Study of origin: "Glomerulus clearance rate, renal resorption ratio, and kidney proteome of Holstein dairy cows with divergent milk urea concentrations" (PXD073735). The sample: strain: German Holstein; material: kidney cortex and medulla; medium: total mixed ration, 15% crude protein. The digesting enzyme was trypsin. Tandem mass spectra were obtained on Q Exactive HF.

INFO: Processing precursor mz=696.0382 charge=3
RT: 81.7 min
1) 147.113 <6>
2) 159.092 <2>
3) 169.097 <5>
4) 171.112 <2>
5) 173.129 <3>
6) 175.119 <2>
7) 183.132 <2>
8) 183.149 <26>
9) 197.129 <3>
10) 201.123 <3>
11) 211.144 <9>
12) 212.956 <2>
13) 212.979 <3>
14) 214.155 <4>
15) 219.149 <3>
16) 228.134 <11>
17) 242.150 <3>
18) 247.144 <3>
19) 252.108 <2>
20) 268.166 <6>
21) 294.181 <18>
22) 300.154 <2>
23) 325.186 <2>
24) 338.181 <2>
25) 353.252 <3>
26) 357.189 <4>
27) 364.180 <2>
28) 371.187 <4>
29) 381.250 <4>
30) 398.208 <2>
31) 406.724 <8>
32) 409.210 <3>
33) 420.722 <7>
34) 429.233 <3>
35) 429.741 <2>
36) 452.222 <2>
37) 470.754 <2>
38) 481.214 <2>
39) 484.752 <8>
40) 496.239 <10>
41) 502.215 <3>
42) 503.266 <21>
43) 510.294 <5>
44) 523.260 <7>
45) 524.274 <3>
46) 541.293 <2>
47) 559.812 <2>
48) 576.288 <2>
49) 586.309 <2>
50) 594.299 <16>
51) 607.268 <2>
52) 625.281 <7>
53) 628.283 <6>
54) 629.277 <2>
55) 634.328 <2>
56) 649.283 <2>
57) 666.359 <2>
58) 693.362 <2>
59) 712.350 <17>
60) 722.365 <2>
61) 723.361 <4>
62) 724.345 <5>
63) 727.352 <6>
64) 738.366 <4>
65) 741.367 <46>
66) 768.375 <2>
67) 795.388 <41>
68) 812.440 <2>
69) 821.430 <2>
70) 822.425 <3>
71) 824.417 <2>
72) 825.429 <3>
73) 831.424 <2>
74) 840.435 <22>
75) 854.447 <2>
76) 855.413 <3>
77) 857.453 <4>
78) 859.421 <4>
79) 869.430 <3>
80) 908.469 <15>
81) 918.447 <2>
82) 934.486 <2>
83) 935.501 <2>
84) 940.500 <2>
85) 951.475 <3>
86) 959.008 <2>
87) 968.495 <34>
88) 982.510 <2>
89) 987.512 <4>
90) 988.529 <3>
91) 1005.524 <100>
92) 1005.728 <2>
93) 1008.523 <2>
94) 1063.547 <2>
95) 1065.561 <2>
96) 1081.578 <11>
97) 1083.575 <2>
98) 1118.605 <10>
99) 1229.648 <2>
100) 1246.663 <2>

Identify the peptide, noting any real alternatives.
1. LSHNAAFVQLPIGLESDFK	firm

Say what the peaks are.
1005.524 -> y9; 741.367 -> b7; 795.388 -> y7; 968.495 -> b9; 183.149 -> int(LP-CO); 840.435 -> b8; 503.266 -> y9 2+; 294.181 -> y2; 594.299 -> b6; 908.469 -> y8; 1081.578 -> b10; 228.134 -> int(VQ); 1118.605 -> y10; 496.239 -> y4; 211.144 -> int(LP); 484.752 -> b9 2+; 420.722 -> b8 2+; 625.281 -> y5; 523.260 -> b5; 147.113 -> y1; 268.166 -> int(PIG); 510.294 -> int(PIGLE); 724.345 -> b7-NH3; 214.155 -> int(QL-CO); 723.361 -> b7-H2O; 738.366 -> y6; 371.187 -> b7 2+; 987.512 -> y9-H2O; 381.250 -> int(LPIG); 951.475 -> b9-NH3; 219.149 -> int(FV-CO); 822.425 -> b8-H2O; 247.144 -> int(FV); 242.150 -> int(QL); 409.210 -> y3; 173.129 -> a2; 201.123 -> b2; 1246.663 -> y11; 1229.648 -> y11-NH3; 252.108 -> int(HN); 812.440 -> a8; 940.500 -> a9; 576.288 -> b6-H2O; 541.293 -> b10 2+; 559.812 -> y10 2+; 607.268 -> y5-H2O; 171.112 -> int(IG); 452.222 -> b4; 338.181 -> b3; 934.486 -> y17-H2O 2+; 666.359 -> b13-NH3 2+; 300.154 -> int(GLE)

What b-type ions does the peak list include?
b2, b3, b4, b5, b6, b7, b8, b9 and b10.

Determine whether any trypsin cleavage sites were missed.
None present.

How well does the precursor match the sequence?
Error +1.6 ppm vs. calculated m/z 696.0371.

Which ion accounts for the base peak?
m/z 1005.524 is labelled y9, which refers to the last 9 residues (PIGLESDFK), charge 1+.